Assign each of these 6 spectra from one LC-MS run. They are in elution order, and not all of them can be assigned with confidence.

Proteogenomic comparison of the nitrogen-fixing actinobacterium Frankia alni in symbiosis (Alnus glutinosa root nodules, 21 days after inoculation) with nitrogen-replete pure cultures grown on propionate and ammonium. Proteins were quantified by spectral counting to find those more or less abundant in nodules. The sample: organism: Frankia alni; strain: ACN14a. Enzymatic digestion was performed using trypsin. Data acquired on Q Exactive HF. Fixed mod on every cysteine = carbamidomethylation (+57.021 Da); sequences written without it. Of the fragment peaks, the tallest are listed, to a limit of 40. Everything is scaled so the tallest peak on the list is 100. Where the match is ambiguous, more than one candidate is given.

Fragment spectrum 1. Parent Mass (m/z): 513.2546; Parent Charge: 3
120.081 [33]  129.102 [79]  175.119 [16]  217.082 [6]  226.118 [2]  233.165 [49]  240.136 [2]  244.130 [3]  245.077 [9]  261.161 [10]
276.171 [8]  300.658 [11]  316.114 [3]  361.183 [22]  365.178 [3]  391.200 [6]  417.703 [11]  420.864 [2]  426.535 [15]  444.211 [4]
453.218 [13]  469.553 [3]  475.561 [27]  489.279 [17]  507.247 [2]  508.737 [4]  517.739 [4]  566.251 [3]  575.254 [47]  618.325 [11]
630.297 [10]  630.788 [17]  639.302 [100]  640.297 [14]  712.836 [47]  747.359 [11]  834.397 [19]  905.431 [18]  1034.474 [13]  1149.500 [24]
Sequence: no peptide assigned

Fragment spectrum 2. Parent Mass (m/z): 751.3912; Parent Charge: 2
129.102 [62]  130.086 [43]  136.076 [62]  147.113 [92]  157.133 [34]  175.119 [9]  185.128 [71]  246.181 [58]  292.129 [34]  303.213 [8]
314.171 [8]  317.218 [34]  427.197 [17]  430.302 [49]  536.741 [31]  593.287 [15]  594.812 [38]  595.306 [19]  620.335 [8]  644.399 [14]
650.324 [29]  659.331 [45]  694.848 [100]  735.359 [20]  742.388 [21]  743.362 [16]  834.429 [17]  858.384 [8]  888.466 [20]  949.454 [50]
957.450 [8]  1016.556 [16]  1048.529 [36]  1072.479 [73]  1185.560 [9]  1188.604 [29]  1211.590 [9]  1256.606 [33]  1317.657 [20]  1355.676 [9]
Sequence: no reliable match

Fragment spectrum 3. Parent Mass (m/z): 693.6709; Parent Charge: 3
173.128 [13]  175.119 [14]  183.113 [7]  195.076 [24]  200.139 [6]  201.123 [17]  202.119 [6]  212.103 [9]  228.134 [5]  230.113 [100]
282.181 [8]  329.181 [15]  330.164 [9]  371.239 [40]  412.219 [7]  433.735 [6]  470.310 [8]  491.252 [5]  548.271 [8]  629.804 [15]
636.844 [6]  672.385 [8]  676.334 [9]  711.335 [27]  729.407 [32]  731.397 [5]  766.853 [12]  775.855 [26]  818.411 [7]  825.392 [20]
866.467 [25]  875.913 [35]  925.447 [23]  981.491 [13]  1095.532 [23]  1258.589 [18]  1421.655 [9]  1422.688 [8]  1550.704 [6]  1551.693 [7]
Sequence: TQVTVEYYNDHGAMVPVR
ID confidence: moderate, 75%
Interpreted peaks:
int(VT-CO) 173.128
y1 175.119
int(VT-H2O) 183.113
int(QV-CO) 200.139
int(VT) 201.123
a2 202.119
b2-H2O 212.103
int(QV) 228.134
b2 230.113
b3 329.181
int(TVE) 330.164
y3 371.239
b4-H2O 412.219
y8²⁺ 433.735
y4 470.310
y9²⁺ 491.252
y10²⁺ 548.271
y11²⁺ 629.804
y6 672.385
y12²⁺ 711.335
y7 729.407
y13-H2O²⁺ 766.853
y13²⁺ 775.855
y14²⁺ 825.392
y8 866.467
y15²⁺ 875.913
y16²⁺ 925.447
y9 981.491
y10 1095.532
y11 1258.589
y12 1421.655
y13 1550.704

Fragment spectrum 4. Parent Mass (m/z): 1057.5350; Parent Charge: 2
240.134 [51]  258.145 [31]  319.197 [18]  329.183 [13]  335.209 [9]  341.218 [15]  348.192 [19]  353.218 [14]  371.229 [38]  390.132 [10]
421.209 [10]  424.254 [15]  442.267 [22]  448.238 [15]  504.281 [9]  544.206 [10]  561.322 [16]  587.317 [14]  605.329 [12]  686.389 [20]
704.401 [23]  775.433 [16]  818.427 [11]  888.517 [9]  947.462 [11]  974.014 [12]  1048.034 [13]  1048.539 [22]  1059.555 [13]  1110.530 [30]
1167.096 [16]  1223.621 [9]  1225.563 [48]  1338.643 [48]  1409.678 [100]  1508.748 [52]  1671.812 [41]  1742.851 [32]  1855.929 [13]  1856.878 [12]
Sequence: EKLAYVALDYEQELETAK selected as M+1
ID confidence: very high, 99%
Interpreted peaks:
b2-H2O 240.134
b2 258.145
y3 319.197
int(LAY) 348.192
b3-H2O 353.218
b3 371.229
b4-H2O 424.254
b4 442.267
y4 448.238
y5 561.322
b5-H2O 587.317
b5 605.329
b6-H2O 686.389
b6 704.401
b7 775.433
y7 818.427
b8 888.517
y8 947.462
parent-H2O²⁺ 1048.034
parent-H2O²⁺ M+1 1048.539
y9 1110.530
y10 1225.563
y11 1338.643
y12 1409.678
y13 1508.748
y14 1671.812
y15 1742.851
y16 1855.929

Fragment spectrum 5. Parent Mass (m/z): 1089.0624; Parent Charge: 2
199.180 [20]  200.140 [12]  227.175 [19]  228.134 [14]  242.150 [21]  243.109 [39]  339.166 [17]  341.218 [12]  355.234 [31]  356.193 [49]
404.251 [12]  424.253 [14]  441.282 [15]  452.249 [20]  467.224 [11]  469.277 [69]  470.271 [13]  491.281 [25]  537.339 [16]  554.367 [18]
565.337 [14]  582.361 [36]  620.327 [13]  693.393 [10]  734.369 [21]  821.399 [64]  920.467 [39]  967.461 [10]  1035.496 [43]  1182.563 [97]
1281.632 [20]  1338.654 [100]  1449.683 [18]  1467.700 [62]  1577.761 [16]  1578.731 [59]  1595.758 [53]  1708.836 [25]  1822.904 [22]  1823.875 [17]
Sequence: unassigned

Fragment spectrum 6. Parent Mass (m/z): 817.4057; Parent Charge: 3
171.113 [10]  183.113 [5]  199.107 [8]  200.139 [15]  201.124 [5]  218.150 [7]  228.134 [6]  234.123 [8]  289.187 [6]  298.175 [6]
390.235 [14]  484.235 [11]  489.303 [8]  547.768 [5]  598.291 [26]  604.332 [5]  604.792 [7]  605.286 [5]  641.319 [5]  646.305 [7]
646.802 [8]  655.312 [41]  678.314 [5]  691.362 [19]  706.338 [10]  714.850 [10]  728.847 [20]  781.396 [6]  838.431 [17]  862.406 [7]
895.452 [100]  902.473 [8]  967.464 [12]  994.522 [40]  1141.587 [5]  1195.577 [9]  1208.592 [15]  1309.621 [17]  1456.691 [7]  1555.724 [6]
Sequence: AP[+15.9949]IQAHFGELDNFVGFSDVTAAK
ID confidence: moderate, 70%
Interpreted peaks:
y2-H2O 200.139
y2-NH3 201.124
y2 218.150
y3 289.187
b3 298.175
y4 390.235
b9²⁺ 484.235
y5 489.303
b11²⁺ 598.291
y6 604.332
b12-H2O²⁺ 646.305
b12-NH3²⁺ 646.802
b12²⁺ 655.312
y7 691.362
b13²⁺ 728.847
b7 781.396
y9 895.452
b9 967.464
y10 994.522
y11 1141.587
b11 1195.577
b12 1309.621
b13 1456.691